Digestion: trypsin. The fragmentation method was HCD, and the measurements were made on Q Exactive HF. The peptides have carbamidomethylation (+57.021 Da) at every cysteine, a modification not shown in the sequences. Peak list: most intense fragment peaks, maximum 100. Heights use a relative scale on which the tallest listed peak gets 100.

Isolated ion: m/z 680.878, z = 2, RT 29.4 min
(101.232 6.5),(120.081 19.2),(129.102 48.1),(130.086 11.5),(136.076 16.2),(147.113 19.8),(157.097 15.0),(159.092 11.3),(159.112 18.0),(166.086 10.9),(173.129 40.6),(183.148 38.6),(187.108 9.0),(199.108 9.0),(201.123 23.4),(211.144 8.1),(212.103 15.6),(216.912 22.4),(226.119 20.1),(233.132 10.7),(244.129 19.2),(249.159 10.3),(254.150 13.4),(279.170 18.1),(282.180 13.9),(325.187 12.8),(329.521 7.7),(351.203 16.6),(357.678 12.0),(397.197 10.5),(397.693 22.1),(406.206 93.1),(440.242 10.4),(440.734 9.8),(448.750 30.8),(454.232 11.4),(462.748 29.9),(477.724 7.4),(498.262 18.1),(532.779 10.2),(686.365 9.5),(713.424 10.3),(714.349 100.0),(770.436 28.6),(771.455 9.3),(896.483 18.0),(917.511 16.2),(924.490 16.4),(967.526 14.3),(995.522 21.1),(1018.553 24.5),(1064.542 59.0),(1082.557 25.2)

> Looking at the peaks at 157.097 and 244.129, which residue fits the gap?
The step is 87.032; serine (S) has residue mass 87.032 and matches it.

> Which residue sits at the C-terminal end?
K, that is, lysine.

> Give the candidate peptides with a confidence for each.
GVSVTFGPNELIK (0.99)

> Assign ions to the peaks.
{"y1": 147.113, "y6": 713.424, "y7": 770.436, "y8": 917.511, "y9": 1018.553, "b2": 157.097, "b3": 244.129, "y1-17": 130.086, "b3-18": 226.119, "b4-18": 325.187, "a2": 129.102, "internal PNEL": 454.232, "immonium F": 120.081}

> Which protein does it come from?
Serine/threonine-protein phosphatase (H312_00179, A0A059F6B8), residues 221 to 233.

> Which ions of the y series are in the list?
y1, y6, y7, y8 and y9.

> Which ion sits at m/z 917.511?
The peak at m/z 917.511 is y8: the last 8 residues (FGPNELIK), charge 1+.